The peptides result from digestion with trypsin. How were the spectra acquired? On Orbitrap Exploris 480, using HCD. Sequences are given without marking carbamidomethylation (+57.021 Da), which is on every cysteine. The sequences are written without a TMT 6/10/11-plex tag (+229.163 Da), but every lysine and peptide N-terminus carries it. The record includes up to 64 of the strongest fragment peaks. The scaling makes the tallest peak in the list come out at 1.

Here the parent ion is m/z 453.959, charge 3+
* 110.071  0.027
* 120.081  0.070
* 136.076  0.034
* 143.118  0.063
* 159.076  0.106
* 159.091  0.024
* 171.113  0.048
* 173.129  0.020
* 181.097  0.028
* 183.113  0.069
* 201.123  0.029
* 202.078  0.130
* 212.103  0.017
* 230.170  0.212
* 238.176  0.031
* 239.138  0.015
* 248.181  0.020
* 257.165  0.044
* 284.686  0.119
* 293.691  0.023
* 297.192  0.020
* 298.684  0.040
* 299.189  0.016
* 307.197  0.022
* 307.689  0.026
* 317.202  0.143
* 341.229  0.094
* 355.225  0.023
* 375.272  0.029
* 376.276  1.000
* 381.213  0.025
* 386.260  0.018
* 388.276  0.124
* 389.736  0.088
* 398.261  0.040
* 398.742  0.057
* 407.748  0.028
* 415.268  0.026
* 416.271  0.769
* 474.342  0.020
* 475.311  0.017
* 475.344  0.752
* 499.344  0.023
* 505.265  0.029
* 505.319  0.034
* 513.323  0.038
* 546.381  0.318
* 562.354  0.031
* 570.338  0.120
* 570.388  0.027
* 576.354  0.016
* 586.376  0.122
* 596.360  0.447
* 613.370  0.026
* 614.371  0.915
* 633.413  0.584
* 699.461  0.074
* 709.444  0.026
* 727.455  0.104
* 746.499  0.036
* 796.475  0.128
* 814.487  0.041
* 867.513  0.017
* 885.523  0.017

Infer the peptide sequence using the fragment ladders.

The 3+ precursor at m/z 453.959 corresponds to a neutral mass of 1358.855 Da.

y series, read from the C-terminus, starting from water plus a proton (19.018):
y1 376.276: +357.258 = K(+229.16)
y2 475.344: +99.068 = V
y3 546.381: +71.037 = A
y4 633.413: +87.032 = S
y5 746.499: +113.086 = L/I
Between the last y ion and the whole peptide (MH+): 613.36 = residues left unassigned

In the b series, reading runs from the N-terminus and begins at a proton (1.007):
b1 317.202: +316.195 = S with the terminal +229.16
b2 416.271: +99.069 = V
b3 513.323: +97.052 = P
b4 614.371: +101.048 = T
b5 727.455: +113.084 = L/I
b6 814.487: +87.032 = S
b7 885.523: +71.036 = A
The whole peptide (MH+ - H2O) lies 456.33 above the last b ion, matching possibly K(+229.16) + V

Matched peptide: SVPTISAVK. Calculated mass: 1358.854 Da. The mass differences alone cannot distinguish L from I.

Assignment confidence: 99%
Fragment assignments:
- 376.276: y1+
- 475.344: y2+
- 238.176: y2++
- 546.381: y3+
- 633.413: y4+
- 746.499: y5+
- 317.202: b1+
- 416.271: b2+
- 513.323: b3+
- 614.371: b4+
- 727.455: b5+
- 814.487: b6+
- 885.523: b7+
- 415.268: y6-H2O++
- 398.261: b2-H2O+
- 596.360: b4-H2O+
- 709.444: b5-H2O+
- 796.475: b6-H2O+
- 867.513: b7-H2O+
- 388.276: a2+
- 586.376: a4+
- 699.461: a5+
- 143.118: internal AV-CO
- 159.076: internal SA
- 171.113: internal AV
- 173.129: internal IS-CO
- 183.113: internal IS-H2O
- 201.123: internal IS
- 230.170: tag ion